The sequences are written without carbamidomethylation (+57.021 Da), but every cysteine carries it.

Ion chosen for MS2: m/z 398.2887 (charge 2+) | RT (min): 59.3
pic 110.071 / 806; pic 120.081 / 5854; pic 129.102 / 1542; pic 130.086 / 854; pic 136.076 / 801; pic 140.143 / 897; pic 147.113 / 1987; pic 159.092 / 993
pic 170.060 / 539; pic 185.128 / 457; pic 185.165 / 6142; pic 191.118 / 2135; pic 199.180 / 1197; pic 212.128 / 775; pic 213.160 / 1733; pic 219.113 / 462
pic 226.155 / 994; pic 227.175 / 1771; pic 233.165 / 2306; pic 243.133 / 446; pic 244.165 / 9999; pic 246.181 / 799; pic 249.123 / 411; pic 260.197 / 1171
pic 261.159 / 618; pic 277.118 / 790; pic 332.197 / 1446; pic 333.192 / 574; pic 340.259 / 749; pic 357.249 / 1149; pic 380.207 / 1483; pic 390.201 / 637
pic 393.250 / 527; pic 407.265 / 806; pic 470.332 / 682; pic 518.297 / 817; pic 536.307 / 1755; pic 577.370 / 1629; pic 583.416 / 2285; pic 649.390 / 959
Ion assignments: y2 at 244.165 | a2 at 185.165 | y5 at 583.416 | y1 at 147.113 | int IL at 227.175 | b2 at 213.160 | y1-18 at 129.102 | int IL-28 at 199.180 | y3 at 357.249 | y2-18 at 226.155 | y1-17 at 130.086 | int ILL at 340.259 | y4 at 470.332
Sequence: VILLIPK (secure, 99%)
Calculated mass: 794.5630 Da
Precursor error: -0.1 ppm
Intensity explained: 50%
Bonds covered: 5 of 6
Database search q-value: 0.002
Protein match: E3 ubiquitin-protein ligase MARCHF3 (MARCHF3, Q86UD3)
Residues: 221-227
Neutral mass: 794.563 Da
Stretches of unproven order: V1-I2

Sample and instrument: Species sampled: Homo sapiens. The study asks how the lysosomal protein TMEM55B coordinates cellular responses to oxidative stress. GFP-tagged TMEM55B (wild type or the PPXY-motif mutant P66A) was immunoprecipitated from U2OS cells treated with or without sodium arsenite, and the interactors and ubiquitination sites of TMEM55B were identified by mass spectrometry. The sample: strain: U2OS; material: cells; genotype: overexpression of TMEM55B-GFP; extract: GFP immunoprecipitation, gel bands. Protein digestion was performed with trypsin. Measured on Orbitrap Fusion Lumos (HCD).